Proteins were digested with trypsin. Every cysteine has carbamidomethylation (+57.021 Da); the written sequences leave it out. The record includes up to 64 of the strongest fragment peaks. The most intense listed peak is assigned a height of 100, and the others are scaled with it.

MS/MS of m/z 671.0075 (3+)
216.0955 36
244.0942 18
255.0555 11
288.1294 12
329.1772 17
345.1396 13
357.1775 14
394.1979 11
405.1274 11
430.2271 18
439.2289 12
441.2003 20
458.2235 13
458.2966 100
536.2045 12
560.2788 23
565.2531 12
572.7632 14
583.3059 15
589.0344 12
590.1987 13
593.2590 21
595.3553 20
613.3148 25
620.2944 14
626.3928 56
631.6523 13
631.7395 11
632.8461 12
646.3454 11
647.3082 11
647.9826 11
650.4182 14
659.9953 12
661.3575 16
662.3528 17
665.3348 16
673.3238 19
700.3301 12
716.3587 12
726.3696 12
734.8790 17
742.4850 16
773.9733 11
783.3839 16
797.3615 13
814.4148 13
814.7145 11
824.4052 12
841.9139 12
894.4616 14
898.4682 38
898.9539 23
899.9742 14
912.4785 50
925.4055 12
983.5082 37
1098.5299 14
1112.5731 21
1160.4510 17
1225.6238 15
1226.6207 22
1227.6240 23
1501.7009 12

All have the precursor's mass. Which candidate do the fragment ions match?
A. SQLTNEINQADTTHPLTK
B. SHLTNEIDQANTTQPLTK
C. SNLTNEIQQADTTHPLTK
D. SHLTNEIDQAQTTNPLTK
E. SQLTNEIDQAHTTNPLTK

(A)
In terms of matched b and y ions, the counts are 12 for A, 2 for B, 4 for C, 2 for D and 9 for E.

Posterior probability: 0.99
Peak identities:
- y(4), 458.2966
- y(8), 912.4785
- y(16)++, 898.4682
- y(9), 983.5082
- b(2), 216.0955
- y(11)++, 613.3148
- y(11) 2nd isotope, 1227.6240
- y(11) isotope, 1226.6207
- y(5), 595.3553
- b(6), 673.3238
- b(4), 430.2271
- b(3), 329.1772
- precursor-NH3+++, 665.3348
- y(11), 1225.6238
- y(8)-H2O, 894.4616
- int NEI, 357.1775
- int LTNE, 458.2235
- int TNE, 345.1396
- y(15)++, 841.9139